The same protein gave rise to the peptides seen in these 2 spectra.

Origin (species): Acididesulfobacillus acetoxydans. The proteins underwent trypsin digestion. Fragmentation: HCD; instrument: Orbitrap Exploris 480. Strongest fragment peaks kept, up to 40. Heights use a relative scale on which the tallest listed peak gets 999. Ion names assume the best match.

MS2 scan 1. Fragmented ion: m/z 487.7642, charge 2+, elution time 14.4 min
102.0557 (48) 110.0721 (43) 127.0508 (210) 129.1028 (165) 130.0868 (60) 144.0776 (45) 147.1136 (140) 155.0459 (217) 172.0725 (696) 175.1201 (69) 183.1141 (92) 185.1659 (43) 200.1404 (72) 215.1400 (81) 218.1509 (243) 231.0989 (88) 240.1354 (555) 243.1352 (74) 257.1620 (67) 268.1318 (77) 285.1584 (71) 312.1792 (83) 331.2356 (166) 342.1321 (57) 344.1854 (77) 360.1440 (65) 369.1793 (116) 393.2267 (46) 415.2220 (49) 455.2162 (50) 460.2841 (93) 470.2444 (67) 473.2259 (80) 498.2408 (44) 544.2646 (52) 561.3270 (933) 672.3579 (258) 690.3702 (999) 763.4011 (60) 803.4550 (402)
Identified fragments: 147.1136: y1+ +K; 218.1509: y2+ +A; 331.2356: y3+ +L; 561.3270: y5+ +TE; 690.3702: y6+ +E; 803.4550: y7+ +I; 172.0725: b2+ +GN; 285.1584: b3+ +I; 129.1028: y1-H2O+; 130.0868: y1-NH3+; 200.1404: y2-H2O+; 672.3579: y6-H2O+; 393.2267: y7-H2O++; 155.0459: b2-NH3+; 268.1318: b3-NH3+; 144.0776: a2+; 257.1620: a3+; 215.1400: int IE-CO; 231.0989: int ET; 243.1352: int IE; 342.1321: int ETE-H2O; 344.1854: int IET; 360.1440: int ETE; 415.2220: int TELA; 473.2259: int IETE; 102.0557: Imm-E
Hits:
  GNIETELAK (confidence 99%)

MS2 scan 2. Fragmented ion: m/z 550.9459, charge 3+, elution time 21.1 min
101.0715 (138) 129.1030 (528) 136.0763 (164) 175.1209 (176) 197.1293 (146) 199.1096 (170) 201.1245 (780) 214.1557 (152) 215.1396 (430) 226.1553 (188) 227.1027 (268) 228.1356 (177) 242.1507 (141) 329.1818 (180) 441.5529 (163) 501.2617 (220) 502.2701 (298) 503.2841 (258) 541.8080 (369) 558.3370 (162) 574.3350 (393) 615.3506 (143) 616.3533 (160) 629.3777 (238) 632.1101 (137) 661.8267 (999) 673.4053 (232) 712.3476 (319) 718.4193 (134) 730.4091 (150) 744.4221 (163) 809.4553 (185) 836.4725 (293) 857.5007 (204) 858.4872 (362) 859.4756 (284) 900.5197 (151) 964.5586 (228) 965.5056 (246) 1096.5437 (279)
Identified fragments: 503.2841: y4+; 574.3350: y5+ +A; 673.4053: y6+ +V; 836.4725: y7+ +Y; 965.5056: y8+ +E; 1096.5437: y9+ +M; 661.8267: y11++ +PE; 712.3476: y12++ +T; 228.1356: b3+ +GGI; 329.1818: b4+ +T; 129.1030: y1-H2O+; 242.1507: int VAA; 136.0763: Imm-Y
Hits:
  GGITPEMEYVAAREK (confidence 99%)

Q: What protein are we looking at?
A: Phosphomethylpyrimidine synthase (DEACI_0774, A0A8S0WLQ3).

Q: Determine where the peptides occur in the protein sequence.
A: GGITPEMEYVAAREK (10-24), GNIETELAK (74-82).

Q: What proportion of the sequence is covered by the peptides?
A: 24 of 432 amino acid residues (6%).